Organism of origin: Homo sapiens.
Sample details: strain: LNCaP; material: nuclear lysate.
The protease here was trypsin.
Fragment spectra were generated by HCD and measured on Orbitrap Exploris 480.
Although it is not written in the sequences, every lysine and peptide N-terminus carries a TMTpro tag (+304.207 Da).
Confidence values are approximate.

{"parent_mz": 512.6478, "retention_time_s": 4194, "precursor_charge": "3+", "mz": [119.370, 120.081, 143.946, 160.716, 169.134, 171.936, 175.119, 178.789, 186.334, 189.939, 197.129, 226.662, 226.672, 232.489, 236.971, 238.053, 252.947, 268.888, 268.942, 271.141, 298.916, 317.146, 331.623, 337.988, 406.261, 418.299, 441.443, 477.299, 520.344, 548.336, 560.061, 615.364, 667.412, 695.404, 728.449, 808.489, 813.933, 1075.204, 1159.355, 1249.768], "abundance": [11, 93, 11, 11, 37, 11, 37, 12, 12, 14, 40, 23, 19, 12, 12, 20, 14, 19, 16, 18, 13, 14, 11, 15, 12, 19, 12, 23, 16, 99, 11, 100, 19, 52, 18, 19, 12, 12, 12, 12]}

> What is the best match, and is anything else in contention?
TAAFLLPVIMR (confidence 99%)

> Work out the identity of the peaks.
imm(F) at 120.08 | int PV-CO at 169.13 | y1+ at 175.12 | int PV at 197.13 | b1+ at 406.26 | b2+ at 477.30 | a3+ at 520.34 | b3+ at 548.34 | y5+ at 615.36 | a4+ at 667.41 | b4+ at 695.40 | y6+ at 728.45 | b5+ at 808.49

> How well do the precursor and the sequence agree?
Taking 512.6483 as the calculated m/z, the error equals -0.9 ppm.

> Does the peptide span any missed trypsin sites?
There are none.